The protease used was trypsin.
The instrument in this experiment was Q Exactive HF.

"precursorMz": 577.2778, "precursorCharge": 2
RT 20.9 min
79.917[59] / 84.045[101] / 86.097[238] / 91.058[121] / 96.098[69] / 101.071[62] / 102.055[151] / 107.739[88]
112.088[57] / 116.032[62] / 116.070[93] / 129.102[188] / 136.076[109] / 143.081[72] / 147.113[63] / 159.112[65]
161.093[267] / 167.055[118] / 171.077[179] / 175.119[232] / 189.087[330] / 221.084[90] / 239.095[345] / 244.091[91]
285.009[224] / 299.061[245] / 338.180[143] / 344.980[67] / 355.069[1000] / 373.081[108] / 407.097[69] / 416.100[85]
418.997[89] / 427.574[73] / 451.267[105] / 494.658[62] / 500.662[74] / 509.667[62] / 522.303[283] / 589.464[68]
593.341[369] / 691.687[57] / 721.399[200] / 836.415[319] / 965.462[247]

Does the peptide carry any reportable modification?
The answer is no.

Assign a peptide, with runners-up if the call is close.
TSEDQAALYR [0.99]

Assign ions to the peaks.
ion	m/z
y1 +R	175.119
y2 +Y	338.180
y3 +L	451.267
y4 +A	522.303
y5 +A	593.341
y6 +Q	721.399
y7 +D	836.415
y8 +E	965.462
b2 +TS	189.087
b2-H2O	171.077
a2	161.093
int(AA)	143.081
int(DQ)	244.091
immonium E-H2O	84.045
immonium L/I	86.097
immonium Q	101.071
immonium E	102.055
immonium R-NH3	112.088
immonium Y	136.076

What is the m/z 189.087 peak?
The ion b2 accounts for m/z 189.087: the first 2 residues (TS), charge 1+.